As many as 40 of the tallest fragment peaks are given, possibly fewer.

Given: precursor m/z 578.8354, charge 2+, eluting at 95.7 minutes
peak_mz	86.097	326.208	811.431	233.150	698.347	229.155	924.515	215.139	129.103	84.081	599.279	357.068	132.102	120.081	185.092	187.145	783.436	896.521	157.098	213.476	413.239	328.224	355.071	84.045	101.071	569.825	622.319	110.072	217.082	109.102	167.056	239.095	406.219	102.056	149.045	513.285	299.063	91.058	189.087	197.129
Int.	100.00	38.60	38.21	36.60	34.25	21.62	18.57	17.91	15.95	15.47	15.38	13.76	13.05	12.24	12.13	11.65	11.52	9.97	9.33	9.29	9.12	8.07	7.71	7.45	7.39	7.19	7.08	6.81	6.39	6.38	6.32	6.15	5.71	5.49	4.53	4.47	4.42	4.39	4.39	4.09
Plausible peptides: {"RESPEVLLTL": 0.99}
Matched intensity: 63%
Bond coverage: 5 of 9
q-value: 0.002
Protein's organism: Homo sapiens
Measured neutral mass: 1155.656 Da
Residues whose order the peaks leave open: R1-E5
What each peak is:
ion	m/z
imm L/I	86.10
b7	811.43
y2	233.15
b6	698.35
b8	924.52
y2-H2O	215.14
b5	599.28
y1	132.10
int SP	185.09
a7	783.44
a8	896.52
int SP-CO	157.10
y3-H2O	328.22
imm E-H2O	84.05
prec-H2O^2+	569.83
int ES	217.08
b7^2+	406.22
imm E	102.06
b9^2+	513.29
int ES-CO	189.09

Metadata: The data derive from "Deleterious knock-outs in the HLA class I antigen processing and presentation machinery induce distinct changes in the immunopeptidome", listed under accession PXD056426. Material from Homo sapiens was analysed. The sample: strain: HAP1; material: cultured cells; extract: HLA class I immunopeptides (W6/32 immunoprecipitation). The peptides under study were measured in the absence of a protease digestion step. Fragmentation: HCD; instrument: Q Exactive HF.